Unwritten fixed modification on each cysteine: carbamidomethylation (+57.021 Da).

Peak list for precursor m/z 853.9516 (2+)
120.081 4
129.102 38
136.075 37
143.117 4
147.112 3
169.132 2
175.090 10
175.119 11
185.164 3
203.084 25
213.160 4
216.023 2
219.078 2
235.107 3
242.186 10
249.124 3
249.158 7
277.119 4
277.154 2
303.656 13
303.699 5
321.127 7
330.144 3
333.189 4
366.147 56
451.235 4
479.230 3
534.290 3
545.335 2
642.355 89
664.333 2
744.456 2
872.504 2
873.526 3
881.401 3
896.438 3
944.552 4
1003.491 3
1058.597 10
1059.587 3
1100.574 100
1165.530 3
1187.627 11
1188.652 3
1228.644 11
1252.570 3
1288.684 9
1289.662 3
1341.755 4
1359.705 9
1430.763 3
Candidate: MAYLKPVFDPIQER
Confidence: 90%
PTMs: none
Error: +1.5 ppm
Share of listed intensity explained: 65%
Backbone bonds with an ion: 6 of 13
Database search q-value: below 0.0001
Source protein: Membrane protein insertase YidC 2 (yidC2, Q8DSP8)
Residues: 94-107
Taxon: Streptococcus mutans
Observed mass: 1705.889 Da
Order not fixed by the main ion series: M1-A2, P6-D9, P10-E13
Fragment ions: 1100.57 = y9 | 642.36 = y5 | 366.15 = b3 | 136.08 = imm. Y | 203.08 = b2 | 175.12 = y1 | 242.19 = internal-LK | 175.09 = a2 | 249.16 = internal-YL-CO | 451.24 = a4 | 120.08 = imm. F | 1341.76 = y11 | 479.23 = b4 | 235.11 = internal-AY | 277.15 = internal-YL

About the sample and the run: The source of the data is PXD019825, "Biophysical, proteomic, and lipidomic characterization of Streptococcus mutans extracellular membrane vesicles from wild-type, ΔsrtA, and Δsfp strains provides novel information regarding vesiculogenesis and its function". The origin of the sample is Streptococcus mutans serotype C. Sample details: material: cytoplasmic membrane; medium: Terleckyj defined medium; genotype: wild type. Digest: trypsin. What were the spectra measured on? Q Exactive HF.